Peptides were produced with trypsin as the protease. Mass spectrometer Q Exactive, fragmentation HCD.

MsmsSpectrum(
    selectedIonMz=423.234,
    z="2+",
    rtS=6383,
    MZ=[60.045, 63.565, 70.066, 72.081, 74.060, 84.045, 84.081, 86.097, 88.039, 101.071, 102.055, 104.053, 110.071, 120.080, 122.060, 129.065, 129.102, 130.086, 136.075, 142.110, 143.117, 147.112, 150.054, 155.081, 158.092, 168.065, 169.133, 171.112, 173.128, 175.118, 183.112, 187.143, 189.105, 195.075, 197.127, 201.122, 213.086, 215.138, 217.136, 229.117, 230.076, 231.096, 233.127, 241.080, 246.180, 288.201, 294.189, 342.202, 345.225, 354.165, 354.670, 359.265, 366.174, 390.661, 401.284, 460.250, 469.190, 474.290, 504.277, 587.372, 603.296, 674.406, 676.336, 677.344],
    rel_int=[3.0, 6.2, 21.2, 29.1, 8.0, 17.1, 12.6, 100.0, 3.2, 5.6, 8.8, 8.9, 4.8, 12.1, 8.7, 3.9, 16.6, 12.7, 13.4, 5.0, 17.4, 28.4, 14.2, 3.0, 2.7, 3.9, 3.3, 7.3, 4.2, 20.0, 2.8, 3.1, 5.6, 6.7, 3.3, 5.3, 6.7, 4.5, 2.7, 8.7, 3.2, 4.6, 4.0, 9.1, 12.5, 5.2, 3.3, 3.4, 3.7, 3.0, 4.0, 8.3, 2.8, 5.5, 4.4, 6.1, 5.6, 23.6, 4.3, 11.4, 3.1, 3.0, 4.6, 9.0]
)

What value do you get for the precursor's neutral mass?
From (m/z − 1.00728) × 2 we get 844.453 Da.

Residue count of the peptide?
Peptide length = 7 residues.

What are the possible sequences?
EEIDLVK 0.99

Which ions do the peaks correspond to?
- 72.08: imm. V
- 84.05: imm. E-18
- 84.08: imm. K-17
- 86.10: imm. L/I
- 88.04: imm. D
- 102.06: a(1)
- 129.10: y(1)-18
- 130.09: y(1)-17
- 147.11: y(1)
- 201.12: ID-28 internal
- 229.12: ID internal
- 231.10: a(2)
- 241.08: b(2)-18
- 246.18: y(2)
- 294.19: y(5)(2+)
- 342.20: IDL internal
- 354.17: b(3)-18
- 359.27: y(3)
- 469.19: b(4)-18
- 474.29: y(4)
- 587.37: y(5)

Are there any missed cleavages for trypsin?
No, none.

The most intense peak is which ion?
The ion observed at m/z 86.097 is imm. L/I. It represents the immonium ion of leucine or isoleucine.